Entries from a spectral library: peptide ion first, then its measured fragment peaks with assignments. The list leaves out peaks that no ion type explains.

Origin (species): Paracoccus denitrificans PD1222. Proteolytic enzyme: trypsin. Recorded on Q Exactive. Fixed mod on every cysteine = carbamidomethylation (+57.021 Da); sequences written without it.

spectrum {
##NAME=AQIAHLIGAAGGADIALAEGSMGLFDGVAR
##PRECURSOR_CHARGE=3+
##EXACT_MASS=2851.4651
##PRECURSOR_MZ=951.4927
[200.104, 11] "b2"
[201.089, 7] "AE internal"
[246.156, 25] "y2"
[301.115, 29] "GGAD internal"
[313.187, 7] "b3"
[402.246, 74] "y4"
[517.275, 24] "y5"
[623.831, 42] "b14^2"
[634.366, 24] "b6"
[664.344, 42] "y6"
[680.380, 10] "b15^2"
[715.880, 10] "b16^2"
[747.454, 30] "b7"
[777.429, 31] "y7"
[834.448, 100] "y8"
[875.508, 33] "b9"
[925.450, 9] "y19^2"
[946.546, 42] "b10"
[965.490, 42] "y9"
[1003.568, 10] "b11"
[1052.524, 27] "y10"
[1109.535, 80] "y11"
[1131.627, 9] "b13"
[1238.576, 58] "y12"
[1246.662, 46] "b14"
[1309.634, 49] "y13"
[1359.738, 22] "b15"
[1422.706, 9] "y14"
[1430.771, 28] "b16"
[1493.753, 25] "y15"
}
Estimated probability: 99%

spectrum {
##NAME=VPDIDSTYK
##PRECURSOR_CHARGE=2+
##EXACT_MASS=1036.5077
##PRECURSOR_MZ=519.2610
[72.082, 100] "immonium V"
[84.082, 17] "immonium K-NH3"
[86.097, 62] "immonium L/I"
[129.103, 28] "y1-H2O"
[130.086, 13] "y1-NH3"
[136.076, 13] "immonium Y"
[147.113, 27] "y1"
[169.134, 13] "a2"
[185.092, 12] "PD-CO internal"
[197.129, 9] "b2"
[213.087, 29] "PD internal"
[310.176, 7] "y2"
[312.157, 3] "b3"
[326.172, 4] "PDI internal"
[441.198, 8] "PDID internal"
[460.723, 4] "y8-H2O^2"
[469.727, 72] "y8^2"
[498.256, 11] "y4"
[613.281, 9] "y5"
[726.367, 19] "y6"
[841.395, 35] "y7"
[938.446, 21] "y8"
}
Estimated probability: 99%

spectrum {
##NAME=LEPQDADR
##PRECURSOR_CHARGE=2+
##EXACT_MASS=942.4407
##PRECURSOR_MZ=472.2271
[70.066, 89] "immonium P"
[84.046, 7] "immonium E-H2O"
[86.097, 100] "immonium L/I"
[102.056, 8] "immonium E"
[175.119, 34] "y1"
[215.140, 67] "a2"
[226.119, 17] "PQ internal"
[243.134, 23] "b2"
[342.651, 24] "y6-NH3^2"
[351.165, 91] "y6^2"
[361.183, 20] "y3"
[476.210, 25] "y4"
[604.267, 20] "y5"
[701.323, 71] "y6"
}
Estimated probability: 99%

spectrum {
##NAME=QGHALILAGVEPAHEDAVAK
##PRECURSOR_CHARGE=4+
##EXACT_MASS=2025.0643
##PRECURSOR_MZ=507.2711
[147.113, 34] "y1"
[201.124, 13] "y2-NH3"
[218.150, 41] "y2"
[228.135, 40] "AGV internal"
[242.150, 16] "LAG internal"
[357.178, 14] "AGVE internal"
[377.156, 26] "b4-NH3"
[385.196, 27] "y7^2"
[394.184, 29] "b4"
[469.241, 84] "y9^2"
[489.261, 22] "b5-H2O"
[524.758, 60] "y10-H2O^2"
[592.359, 13] "a6"
[602.343, 14] "b6-H2O"
[603.330, 21] "b6-NH3"
[611.808, 45] "y12^2"
[620.353, 100] "b6"
[621.262, 13] "PAHEDA internal"
[632.323, 18] "y6"
[647.328, 37] "y13^2"
[733.433, 23] "b7"
[769.382, 20] "y7"
[840.425, 13] "y8"
[937.475, 87] "y9"
}
Estimated probability: 99%

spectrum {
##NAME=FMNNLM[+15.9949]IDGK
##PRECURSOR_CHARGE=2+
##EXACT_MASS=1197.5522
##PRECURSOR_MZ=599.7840
[84.081, 7] "immonium K-NH3"
[86.097, 17] "immonium L/I"
[87.056, 6] "immonium N"
[88.040, 3] "immonium D"
[104.053, 19] "immonium M"
[120.081, 100] "immonium F"
[129.103, 12] "y1-H2O"
[130.087, 3] "y1-NH3"
[147.113, 7] "y1"
[186.124, 4] "y2-H2O"
[204.135, 23] "y2"
[229.094, 6] "NN internal"
[229.118, 3] "ID internal"
[251.121, 57] "a2"
[279.116, 8] "b2"
[301.151, 3] "y3-H2O"
[319.161, 14] "y3"
[342.180, 5] "NNL internal"
[432.246, 10] "y4"
[489.210, 6] "NNLM[+15.9949] internal"
[515.283, 6] "y5-CH4SO"
[579.281, 9] "y5"
[628.362, 3] "y6-CH4SO"
[692.368, 6] "y6"
[742.408, 4] "y7-CH4SO"
[806.406, 5] "y7"
[856.456, 12] "y8-CH4SO"
[903.431, 4] "y8-NH3"
[920.450, 14] "y8"
[1051.484, 5] "y9"
}
Estimated probability: 99%

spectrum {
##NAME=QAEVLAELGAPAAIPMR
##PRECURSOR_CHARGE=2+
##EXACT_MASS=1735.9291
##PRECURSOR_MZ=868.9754
[169.097, 9] "AP internal"
[172.108, 5] "a2"
[175.120, 13] "y1"
[182.093, 4] "b2-H2O"
[200.103, 22] "b2"
[201.088, 5] "AE internal"
[201.124, 15] "EV-CO internal"
[229.119, 10] "EV internal"
[311.136, 11] "b3-H2O"
[312.120, 12] "b3-NH3"
[314.172, 5] "LAE internal"
[329.146, 38] "b3"
[386.184, 4] "y3-NH3"
[403.213, 48] "y3"
[410.205, 14] "b4-H2O"
[411.187, 25] "b4-NH3"
[428.212, 18] "b4"
[516.296, 5] "y4"
[523.286, 5] "b5-H2O"
[524.270, 16] "b5-NH3"
[541.300, 5] "b5"
[595.310, 10] "b6-NH3"
[612.337, 9] "b6"
[741.378, 11] "b7"
[755.425, 61] "y7"
[826.461, 21] "y8"
[854.468, 4] "b8"
[860.467, 10] "prec-NH3^2"
[883.482, 100] "y9"
[996.569, 48] "y10"
[1107.606, 4] "y11-H2O"
[1125.610, 37] "y11"
[1196.652, 61] "y12"
[1309.731, 42] "y13"
[1408.793, 17] "y14"
[1537.858, 10] "y15"
}
Estimated probability: 99%